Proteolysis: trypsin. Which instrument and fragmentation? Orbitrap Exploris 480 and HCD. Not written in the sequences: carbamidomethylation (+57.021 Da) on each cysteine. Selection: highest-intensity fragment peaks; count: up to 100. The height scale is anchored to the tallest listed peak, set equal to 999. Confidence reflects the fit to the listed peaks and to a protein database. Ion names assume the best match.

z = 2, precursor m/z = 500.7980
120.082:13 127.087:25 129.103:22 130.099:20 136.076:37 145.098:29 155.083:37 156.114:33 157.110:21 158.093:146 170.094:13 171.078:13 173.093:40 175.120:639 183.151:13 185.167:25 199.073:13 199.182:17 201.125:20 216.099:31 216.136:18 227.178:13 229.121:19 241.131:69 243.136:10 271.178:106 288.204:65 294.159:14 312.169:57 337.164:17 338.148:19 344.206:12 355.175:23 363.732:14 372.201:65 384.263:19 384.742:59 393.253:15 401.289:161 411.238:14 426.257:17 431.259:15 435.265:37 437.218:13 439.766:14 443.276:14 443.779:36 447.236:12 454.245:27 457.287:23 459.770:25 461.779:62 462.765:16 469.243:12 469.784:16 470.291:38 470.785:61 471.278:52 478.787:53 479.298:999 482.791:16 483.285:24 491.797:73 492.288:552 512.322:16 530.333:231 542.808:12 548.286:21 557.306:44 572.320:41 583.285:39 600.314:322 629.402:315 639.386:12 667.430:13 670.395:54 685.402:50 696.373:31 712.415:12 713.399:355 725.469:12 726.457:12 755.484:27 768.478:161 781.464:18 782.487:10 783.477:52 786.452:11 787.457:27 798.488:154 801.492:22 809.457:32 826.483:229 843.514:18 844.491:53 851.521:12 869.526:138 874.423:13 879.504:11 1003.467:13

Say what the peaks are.
m/z 175.12: y1 +R
m/z 288.20: y2 +L
m/z 401.29: y3 +I
m/z 530.33: y4 +E
m/z 629.40: y5 +V
m/z 393.25: y6^2 +R
m/z 443.78: y7^2 +T
m/z 216.10: b2 +[Carbamyl]-AT
m/z 372.20: b3 +R
m/z 600.31: b5 +VE
m/z 713.40: b6 +I
m/z 826.48: b7 +L
m/z 157.11: y1-H2O
m/z 158.09: y1-NH3
m/z 271.18: y2-NH3
m/z 384.26: y3-NH3
m/z 512.32: y4-H2O
m/z 768.48: y6-NH3
m/z 384.74: y6-NH3^2
m/z 869.53: y7-NH3
m/z 435.27: y7-NH3^2
m/z 355.18: b3-NH3
m/z 454.25: b4-NH3
m/z 583.29: b5-NH3
m/z 696.37: b6-NH3
m/z 809.46: b7-NH3
m/z 344.21: a3
m/z 572.32: a5
m/z 685.40: a6
m/z 798.49: a7
m/z 491.80: parent-H2O^2
m/z 492.29: parent-NH3^2
m/z 199.18: internal IL-CO
m/z 201.13: internal VE-CO
m/z 227.18: internal IL
m/z 229.12: internal VE
m/z 243.14: internal EI

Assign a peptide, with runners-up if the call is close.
{"[Carbamyl]-ATRVEILR": "probable, 90%"}

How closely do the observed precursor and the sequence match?
The deviation from the calculated m/z of 500.7985 is -1.1 ppm.

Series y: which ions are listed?
y1, y2, y3, y4, y5, y6 and y7.

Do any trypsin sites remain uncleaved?
1, namely after R3.